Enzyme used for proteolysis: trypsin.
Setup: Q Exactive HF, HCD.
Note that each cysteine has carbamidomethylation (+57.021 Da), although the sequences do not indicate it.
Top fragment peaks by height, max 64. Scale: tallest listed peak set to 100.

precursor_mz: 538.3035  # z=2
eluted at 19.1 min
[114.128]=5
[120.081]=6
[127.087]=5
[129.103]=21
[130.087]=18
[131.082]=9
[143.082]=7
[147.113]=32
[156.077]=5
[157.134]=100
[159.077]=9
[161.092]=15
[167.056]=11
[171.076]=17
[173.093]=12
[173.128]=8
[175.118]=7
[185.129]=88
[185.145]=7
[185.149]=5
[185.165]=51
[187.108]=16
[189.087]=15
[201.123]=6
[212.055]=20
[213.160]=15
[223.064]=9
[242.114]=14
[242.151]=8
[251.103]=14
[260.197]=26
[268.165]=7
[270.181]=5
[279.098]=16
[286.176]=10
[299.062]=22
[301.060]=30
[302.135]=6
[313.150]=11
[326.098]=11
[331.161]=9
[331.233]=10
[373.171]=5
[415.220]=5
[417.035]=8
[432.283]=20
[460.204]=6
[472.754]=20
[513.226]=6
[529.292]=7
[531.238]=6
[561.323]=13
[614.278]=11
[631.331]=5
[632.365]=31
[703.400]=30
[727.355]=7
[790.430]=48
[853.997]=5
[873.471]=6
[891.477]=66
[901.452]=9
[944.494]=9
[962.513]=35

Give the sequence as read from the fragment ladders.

The precursor at m/z 538.3035, charge 2+, has a neutral mass of 1074.592 Da.

Take water plus a proton (19.018) as the start and read the y series from the C-terminus:
y1 147.113: +128.095 = K
y2 260.197: +113.084 = L/I
y3 331.233: +71.036 = A
y4 432.283: +101.050 = T
y5 561.323: +129.040 = E
y6 632.365: +71.042 = A
y7 703.400: +71.035 = A
y8 790.430: +87.030 = S
y9 891.477: +101.047 = T
y10 962.513: +71.036 = A
Going from the last y ion to the whole peptide (MH+): 113.09 = L/I

Start at 1.007 (a proton) and follow the b series from the N-terminus:
b2 185.129: +184.122 = possibly A + L/I (order not shown)
b3 286.176: +101.047 = T

The matching sequence is IATSAAETAIK, which has a calculated mass of 1074.592 Da. The steps do not tell L from I, so the letters chosen there are not shown by the ladders.

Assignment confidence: high, 99%
Marked peaks: y1-H2O+ (129.103) | y1-NH3+ (130.087) | int SA-CO (131.082) | int AA (143.082) | y1+ (147.113) | a2+ (157.134) | int SA (159.077) | int TS-CO (161.092) | int TS-H2O (171.076) | int AT (173.093) | b2+ (185.129) | int TS (189.087) | y2+ (260.197) | b3-H2O+ (268.165) | b3+ (286.176) | int AET (302.135) | int ATSA (331.161) | y3+ (331.233) | int AAET (373.171) | int ETAI (415.220) | y4+ (432.283) | y10-H2O++ (472.754) | precursor-H2O++ (529.292) | y5+ (561.323) | y6+ (632.365) | y7+ (703.400) | b8-H2O+ (727.355) | y8+ (790.430) | y9-H2O+ (873.471) | y9+ (891.477) | y10-H2O+ (944.494) | y10+ (962.513)